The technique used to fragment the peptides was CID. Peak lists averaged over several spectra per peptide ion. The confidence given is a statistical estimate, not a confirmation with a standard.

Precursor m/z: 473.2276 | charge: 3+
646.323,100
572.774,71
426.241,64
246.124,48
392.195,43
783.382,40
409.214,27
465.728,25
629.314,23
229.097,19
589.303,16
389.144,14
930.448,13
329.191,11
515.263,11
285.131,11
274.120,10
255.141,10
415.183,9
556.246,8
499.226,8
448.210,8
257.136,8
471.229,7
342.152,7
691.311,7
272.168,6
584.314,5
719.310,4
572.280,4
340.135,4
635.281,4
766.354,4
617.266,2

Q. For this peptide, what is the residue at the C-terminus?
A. R = arginine.

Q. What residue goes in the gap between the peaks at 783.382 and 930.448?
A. The interval measures 147.066 and matches phenylalanine (F), residue mass 147.068.

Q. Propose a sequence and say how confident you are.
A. C(cam)LDVFHGYPGPR
Confidence: 0.99
Alternative assignments: none

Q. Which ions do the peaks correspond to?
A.
y2: 272.17
y3: 329.19
y4: 426.24
y5: 589.30
y6: 646.32
y7: 783.38
y7^2: 392.20
y8: 930.45
y8^2: 465.73
y9^2: 515.26
y10^2: 572.77
y11^2: 629.31
b2: 274.12
b3: 389.14
b5: 635.28
b7^2: 415.18
y2-17: 255.14
y4-17: 409.21
y5-17: 572.28
y7-17: 766.35
b5-18: 617.27
a2: 246.12
internal-FH-28: 257.14
internal-FH: 285.13
internal-FHG: 342.15
internal-DVFH: 499.23

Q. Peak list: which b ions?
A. b2, b3, b5 and b7.